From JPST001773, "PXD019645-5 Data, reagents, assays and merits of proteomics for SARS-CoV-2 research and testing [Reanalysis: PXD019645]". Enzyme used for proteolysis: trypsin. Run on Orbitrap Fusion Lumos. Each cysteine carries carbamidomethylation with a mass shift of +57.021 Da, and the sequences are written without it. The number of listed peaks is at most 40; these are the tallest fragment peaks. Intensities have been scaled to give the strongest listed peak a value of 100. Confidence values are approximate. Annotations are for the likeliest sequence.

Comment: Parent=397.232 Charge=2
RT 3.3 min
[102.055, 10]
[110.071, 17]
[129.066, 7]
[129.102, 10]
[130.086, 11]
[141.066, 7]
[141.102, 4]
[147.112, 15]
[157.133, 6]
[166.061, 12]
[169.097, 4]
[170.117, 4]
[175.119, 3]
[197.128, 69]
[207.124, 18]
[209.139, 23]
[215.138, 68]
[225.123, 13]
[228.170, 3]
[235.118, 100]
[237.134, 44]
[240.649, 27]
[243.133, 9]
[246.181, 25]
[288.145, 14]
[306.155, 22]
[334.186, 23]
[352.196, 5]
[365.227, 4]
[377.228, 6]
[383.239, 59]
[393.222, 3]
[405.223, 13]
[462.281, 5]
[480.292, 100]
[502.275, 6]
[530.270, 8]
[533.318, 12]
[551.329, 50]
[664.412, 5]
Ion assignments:
147.112 y1 +K
246.181 y2 +V
383.239 y3 +H
480.292 y4 +P
240.649 y4++
551.329 y5 +A
664.412 y6 +L
243.133 b2 +EL
129.102 y1-H2O
130.086 y1-NH3
228.170 y2-H2O
365.227 y3-H2O
462.281 y4-H2O
225.123 b2-H2O
530.270 b5-H2O
102.055 a1
215.138 a2
141.102 int(AP-CO)
169.097 int(AP)
207.124 int(PH-CO)
209.139 int(HV-CO)
235.118 int(PH)
237.134 int(HV)
306.155 int(APH)
334.186 int(PHV)
405.223 int(APHV)
110.071 imm. H
Leading candidate: ELAPHVK (very strong)
Modified residues: none | Formula: C36H60N10O10 | Theoretical neutral mass: 792.4494 Da | Bonds covered: 6 of 6 | Precursor neutral mass: 792.449 Da